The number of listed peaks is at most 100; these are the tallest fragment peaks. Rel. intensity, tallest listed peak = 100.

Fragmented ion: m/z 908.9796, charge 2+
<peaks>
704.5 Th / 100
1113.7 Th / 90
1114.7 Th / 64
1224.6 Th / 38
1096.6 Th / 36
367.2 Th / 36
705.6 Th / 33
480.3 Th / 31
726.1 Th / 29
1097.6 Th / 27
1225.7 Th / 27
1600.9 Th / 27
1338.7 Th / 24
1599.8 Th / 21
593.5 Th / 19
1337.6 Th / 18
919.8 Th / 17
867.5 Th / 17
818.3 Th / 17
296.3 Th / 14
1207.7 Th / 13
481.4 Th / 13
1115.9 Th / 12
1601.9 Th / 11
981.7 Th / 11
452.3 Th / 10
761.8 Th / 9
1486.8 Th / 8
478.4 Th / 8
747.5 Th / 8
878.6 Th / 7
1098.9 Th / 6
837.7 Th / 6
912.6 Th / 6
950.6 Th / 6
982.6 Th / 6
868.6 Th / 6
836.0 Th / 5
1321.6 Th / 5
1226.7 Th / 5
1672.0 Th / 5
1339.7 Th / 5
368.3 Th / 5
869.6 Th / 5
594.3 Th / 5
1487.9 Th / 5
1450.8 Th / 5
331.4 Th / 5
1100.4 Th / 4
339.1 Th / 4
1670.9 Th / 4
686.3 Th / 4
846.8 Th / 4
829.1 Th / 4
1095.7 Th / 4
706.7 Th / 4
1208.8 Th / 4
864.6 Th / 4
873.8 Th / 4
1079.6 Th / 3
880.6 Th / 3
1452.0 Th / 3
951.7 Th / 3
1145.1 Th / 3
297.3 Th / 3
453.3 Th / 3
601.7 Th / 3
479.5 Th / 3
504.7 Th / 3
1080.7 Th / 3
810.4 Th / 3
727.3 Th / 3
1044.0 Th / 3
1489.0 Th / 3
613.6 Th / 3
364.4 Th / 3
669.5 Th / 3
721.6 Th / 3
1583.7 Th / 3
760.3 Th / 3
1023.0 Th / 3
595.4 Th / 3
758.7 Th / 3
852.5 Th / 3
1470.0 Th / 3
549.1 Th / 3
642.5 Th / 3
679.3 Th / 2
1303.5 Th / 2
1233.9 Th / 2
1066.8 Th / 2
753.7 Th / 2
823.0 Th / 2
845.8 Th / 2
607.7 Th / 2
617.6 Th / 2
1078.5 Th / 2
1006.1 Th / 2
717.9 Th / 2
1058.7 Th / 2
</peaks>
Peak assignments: 331.4 y3 +IAK, 478.4 y4 +F, 704.5 y6 +PE, 867.5 y7 +Y, 981.7 y8 +N, 1096.6 y9 +D, 1224.6 y10 +Q, 1337.6 y11 +L, 1450.8 y12 +L, 726.1 y12++, 761.8 y13++ +A, 296.3 b3 +[Gln->pyro-Glu]-QAL, 367.2 b4 +A, 480.3 b5 +L, 593.5 b6 +L, 721.6 b7 +Q, 950.6 b9 +DN, 1113.7 b10 +Y, 1486.8 b13 +PEF, 1599.8 b14 +I, 1670.9 b15 +A, 1078.5 y9-H2O, 1079.6 y9-NH3, 1207.7 y10-NH3, 1095.7 b10-H2O, 1321.6 b12-H2O, 452.3 a5, 818.3 y14++ or b8-H2O, 368.3 b4 isotope, 479.5 y4 isotope, 481.4 b5 isotope, 594.3 b6 isotope, 705.6 y6 isotope, 868.6 y7 isotope, 951.7 b9 isotope, 982.6 y8 isotope, 1097.6 y9 isotope, 1114.7 b10 isotope, 1208.8 y10-NH3 isotope, 1225.7 y10 isotope, 1487.9 b13 isotope, 1672.0 b15 isotope
Candidate: [Gln->pyro-Glu]-QALALLQDNYPEFIAK (confidence 99%)
Monoisotopic mass: 1815.9407 Da | Intensity explained: 73% | Measured neutral mass: 1815.945 Da | Stretches of unproven order: Q1-L3, P11-E12

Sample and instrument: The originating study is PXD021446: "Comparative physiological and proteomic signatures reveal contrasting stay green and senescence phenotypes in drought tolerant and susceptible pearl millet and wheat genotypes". Organisms in this study: Triticum aestivum and [Pennisetum] glaucum subsp. monodii. Digestion protease: trypsin. Acquired on LTQ Orbitrap Elite with CID. Fragments were measured at unit resolution, so match them within 0.5 m/z.